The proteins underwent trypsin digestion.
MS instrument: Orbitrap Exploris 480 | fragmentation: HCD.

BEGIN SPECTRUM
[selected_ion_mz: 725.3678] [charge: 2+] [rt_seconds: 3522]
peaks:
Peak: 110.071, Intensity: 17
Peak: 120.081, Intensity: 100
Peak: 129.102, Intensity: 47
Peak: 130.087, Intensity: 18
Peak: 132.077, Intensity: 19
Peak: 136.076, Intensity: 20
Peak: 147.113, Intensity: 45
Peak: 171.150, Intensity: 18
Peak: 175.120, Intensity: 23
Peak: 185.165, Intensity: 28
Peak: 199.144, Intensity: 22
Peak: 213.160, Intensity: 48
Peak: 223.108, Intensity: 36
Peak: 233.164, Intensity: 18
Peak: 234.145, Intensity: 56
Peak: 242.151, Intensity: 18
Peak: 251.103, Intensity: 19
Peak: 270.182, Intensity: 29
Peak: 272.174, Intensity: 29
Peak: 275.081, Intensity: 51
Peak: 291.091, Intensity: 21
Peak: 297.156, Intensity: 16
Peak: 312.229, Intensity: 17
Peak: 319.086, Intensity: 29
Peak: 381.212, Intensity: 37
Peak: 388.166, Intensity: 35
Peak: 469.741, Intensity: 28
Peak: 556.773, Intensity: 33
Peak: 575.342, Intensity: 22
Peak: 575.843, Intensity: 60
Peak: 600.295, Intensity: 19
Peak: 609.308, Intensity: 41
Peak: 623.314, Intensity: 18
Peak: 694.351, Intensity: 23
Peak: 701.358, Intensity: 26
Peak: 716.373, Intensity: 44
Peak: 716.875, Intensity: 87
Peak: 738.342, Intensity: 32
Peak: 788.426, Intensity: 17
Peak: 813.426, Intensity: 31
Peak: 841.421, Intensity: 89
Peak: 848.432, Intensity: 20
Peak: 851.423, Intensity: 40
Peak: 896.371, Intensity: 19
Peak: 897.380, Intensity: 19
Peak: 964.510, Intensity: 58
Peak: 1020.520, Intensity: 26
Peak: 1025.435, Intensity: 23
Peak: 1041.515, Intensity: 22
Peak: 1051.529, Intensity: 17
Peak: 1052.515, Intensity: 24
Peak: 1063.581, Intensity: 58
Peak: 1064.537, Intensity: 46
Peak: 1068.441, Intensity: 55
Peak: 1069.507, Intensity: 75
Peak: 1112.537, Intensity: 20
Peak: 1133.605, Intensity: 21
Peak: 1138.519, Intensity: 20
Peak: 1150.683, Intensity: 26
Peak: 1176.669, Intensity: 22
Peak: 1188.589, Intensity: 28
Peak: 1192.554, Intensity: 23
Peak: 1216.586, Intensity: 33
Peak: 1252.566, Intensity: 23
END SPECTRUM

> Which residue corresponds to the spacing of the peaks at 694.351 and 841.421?
The spacing comes out at 147.070. That corresponds to phenylalanine (F), residue mass 147.068.

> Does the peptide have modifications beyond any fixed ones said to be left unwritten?
The answer is no.

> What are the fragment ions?
y1 +K (147.113) | y2 +S (234.145) | y3 +F (381.212) | y5 +PM (609.308) | b6 (694.351) | b7 +F (841.421) | b8(2+) +P (469.741) | b9 +M (1069.507) | b10 +F (1216.586) | y1-H2O (129.102) | y1-NH3 (130.087) | a7 (813.426) | a9 (1041.515) | a10 (1188.589) | F immonium (120.081) | Y immonium (136.076)

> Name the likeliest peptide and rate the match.
1) RTYSVSFPMFSK (prob. 99%)